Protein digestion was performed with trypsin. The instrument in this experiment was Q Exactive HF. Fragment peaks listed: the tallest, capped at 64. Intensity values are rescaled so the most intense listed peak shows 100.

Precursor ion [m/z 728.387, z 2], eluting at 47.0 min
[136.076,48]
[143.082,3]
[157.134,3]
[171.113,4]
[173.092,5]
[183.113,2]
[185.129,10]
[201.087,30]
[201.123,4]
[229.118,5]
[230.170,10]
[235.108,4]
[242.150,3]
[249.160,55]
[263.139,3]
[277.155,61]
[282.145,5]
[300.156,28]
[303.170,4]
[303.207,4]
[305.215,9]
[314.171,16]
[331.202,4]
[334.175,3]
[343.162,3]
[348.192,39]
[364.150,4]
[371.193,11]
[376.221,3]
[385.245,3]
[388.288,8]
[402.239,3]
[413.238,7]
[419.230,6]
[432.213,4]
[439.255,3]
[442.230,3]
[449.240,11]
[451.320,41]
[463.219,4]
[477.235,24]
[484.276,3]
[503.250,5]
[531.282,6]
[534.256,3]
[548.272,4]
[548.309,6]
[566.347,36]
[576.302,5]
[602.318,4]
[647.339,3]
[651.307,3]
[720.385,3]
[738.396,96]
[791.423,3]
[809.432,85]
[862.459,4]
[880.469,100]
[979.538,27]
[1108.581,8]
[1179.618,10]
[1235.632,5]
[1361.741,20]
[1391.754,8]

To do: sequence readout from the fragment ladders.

Since the precursor at m/z 728.387 has charge 2+, its neutral mass is 1454.759 Da.

The y ladder begins at 19.018 (water plus a proton) and is read from the C-terminus:
y1 451.320: +432.302 = K(+304.21)
y2 566.347: +115.027 = D
y4 738.396: +172.049 = maybe D + G; order not shown
y5 809.432: +71.036 = A
y6 880.469: +71.037 = A
y7 979.538: +99.069 = V
y8 1108.581: +129.043 = E
y9 1179.618: +71.037 = A
Remainder from the last y ion to MH+: 276.15 = maybe L/I + Y; order not shown

b ions, from the N-terminus, starting at a proton (1.007):
b2 277.155: +276.148 = maybe L/I + Y; order not shown
b3 348.192: +71.037 = A
b4 477.235: +129.043 = E
b5 576.302: +99.067 = V
b6 647.339: +71.037 = A

The steps fix {276.148}AEVAA{172.049}DK[TMTpro], where a mass stands for residues that they leave open.

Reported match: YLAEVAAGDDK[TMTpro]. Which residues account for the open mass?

276.148: YL, 276.147 by calculation
172.049: GD, 172.048 by calculation
Total: 1454.758 Da calculated, 1454.759 Da from the precursor.

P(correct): 0.99
Ions assigned: 136.076 is imm. Y; 143.082 is internal AA; 157.134 is internal LA-CO; 171.113 is internal VA; 173.092 is internal AE-CO; 185.129 is internal LA; 201.087 is internal AE; 201.123 is internal EV-CO; 229.118 is internal EV; 242.150 is internal VAA; 249.160 is a2; 277.155 is b2; 282.145 is internal AEV-H2O; 300.156 is internal AEV; 305.215 is cleaved tag; 314.171 is internal LAE; 348.192 is b3; 371.193 is internal AEVA; 413.238 is internal LAEV; 449.240 is a4; 451.320 is y1; 477.235 is b4; 548.309 is a5; 566.347 is y2; 576.302 is b5; 647.339 is b6; 720.385 is y4-H2O; 738.396 is y4; 791.423 is y5-H2O; 809.432 is y5; 862.459 is y6-H2O; 880.469 is y6; 979.538 is y7; 1108.581 is y8; 1179.618 is y9